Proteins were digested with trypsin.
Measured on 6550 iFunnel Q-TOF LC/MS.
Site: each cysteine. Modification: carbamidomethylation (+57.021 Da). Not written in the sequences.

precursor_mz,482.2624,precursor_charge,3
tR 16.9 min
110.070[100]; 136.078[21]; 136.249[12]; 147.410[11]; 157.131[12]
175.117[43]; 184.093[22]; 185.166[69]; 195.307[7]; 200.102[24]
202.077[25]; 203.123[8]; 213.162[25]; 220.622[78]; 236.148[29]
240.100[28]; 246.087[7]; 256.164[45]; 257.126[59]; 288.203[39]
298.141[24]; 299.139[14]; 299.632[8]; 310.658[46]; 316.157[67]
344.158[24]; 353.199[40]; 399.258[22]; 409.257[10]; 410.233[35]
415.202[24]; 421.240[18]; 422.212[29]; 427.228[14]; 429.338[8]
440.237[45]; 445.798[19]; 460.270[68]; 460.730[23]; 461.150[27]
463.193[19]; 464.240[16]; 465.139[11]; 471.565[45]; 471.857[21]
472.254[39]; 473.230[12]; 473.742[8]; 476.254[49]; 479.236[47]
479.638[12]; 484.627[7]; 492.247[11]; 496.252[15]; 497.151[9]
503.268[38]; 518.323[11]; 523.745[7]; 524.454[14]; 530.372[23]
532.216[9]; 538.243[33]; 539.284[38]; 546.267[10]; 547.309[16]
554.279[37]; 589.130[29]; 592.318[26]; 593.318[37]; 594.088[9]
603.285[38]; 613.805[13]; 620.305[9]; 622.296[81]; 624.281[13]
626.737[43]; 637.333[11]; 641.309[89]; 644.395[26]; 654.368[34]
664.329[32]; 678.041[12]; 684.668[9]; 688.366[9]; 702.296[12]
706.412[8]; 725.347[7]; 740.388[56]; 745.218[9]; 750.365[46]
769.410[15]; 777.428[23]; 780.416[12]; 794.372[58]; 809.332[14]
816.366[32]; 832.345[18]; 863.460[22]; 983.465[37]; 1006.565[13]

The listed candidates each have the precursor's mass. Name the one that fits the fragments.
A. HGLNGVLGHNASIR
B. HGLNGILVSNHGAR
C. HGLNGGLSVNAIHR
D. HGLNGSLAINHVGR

Answer B: HGLNGILVSNHGAR. b and y ions that find a matching peak: 5 for A, 13 for B, 4 for C and 5 for D.

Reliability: 99%
Assigned peaks:
110.070,imm. H
175.117,y1
220.622,y4(2+)
353.199,b7(2+)
422.212,b4
427.228,y8(2+)
440.237,y4
476.254,prec-18(3+)
479.236,b5
503.268,b10(2+)
554.279,y5
592.318,b6
624.281,y6-17
641.309,y6
654.368,y13(2+)
688.366,b7-17
740.388,y7